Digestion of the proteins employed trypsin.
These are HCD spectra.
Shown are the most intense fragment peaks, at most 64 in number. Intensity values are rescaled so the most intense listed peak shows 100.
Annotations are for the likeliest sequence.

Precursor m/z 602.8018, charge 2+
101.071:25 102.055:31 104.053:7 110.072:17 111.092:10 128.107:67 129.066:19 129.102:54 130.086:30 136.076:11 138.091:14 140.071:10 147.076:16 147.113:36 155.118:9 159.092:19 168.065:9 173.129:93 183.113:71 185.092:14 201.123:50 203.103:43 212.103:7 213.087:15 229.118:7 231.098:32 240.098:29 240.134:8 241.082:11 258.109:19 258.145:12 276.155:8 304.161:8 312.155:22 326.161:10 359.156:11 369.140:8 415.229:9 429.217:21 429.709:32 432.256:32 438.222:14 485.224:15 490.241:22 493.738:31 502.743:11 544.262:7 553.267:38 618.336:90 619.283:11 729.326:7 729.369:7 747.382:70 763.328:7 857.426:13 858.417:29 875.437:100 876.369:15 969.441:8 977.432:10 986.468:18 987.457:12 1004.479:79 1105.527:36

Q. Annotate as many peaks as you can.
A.
147.113,y1
276.155,y2
432.256,y3
618.336,y4
747.382,y5
875.437,y6
438.222,y6++
1004.479,y7
502.743,y7++
1105.527,y8
553.267,y8++
201.123,b2
129.102,y1-H2O
130.086,y1-NH3
258.145,y2-H2O
415.229,y3-NH3
729.369,y5-H2O
857.426,y6-H2O
858.417,y6-NH3
429.217,y6-H2O++
429.709,y6-NH3++
986.468,y7-H2O
987.457,y7-NH3
493.738,y7-H2O++
544.262,y8-H2O++
183.113,b2-H2O
312.155,b3-H2O
173.129,a2
203.103,internal-TE-CO
213.087,internal-TE-H2O
231.098,internal-TE
240.098,internal-EQ-H2O
258.109,internal-EQ
359.156,internal-TEQ
101.071,immonium Q
102.055,immonium E
159.092,immonium W

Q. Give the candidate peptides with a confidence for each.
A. VTEQEWREK
Estimated probability: 99%

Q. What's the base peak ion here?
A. The peak at m/z 875.437 is y6: the last 6 residues (QEWREK), charge 1+.

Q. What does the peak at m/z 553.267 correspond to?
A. The annotation at m/z 553.267 is y8++, which stands for the last 8 residues (TEQEWREK), charge 2+.

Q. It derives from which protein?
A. Clathrin light chain B (Cltb, Q6IRU5), residues 123 to 131.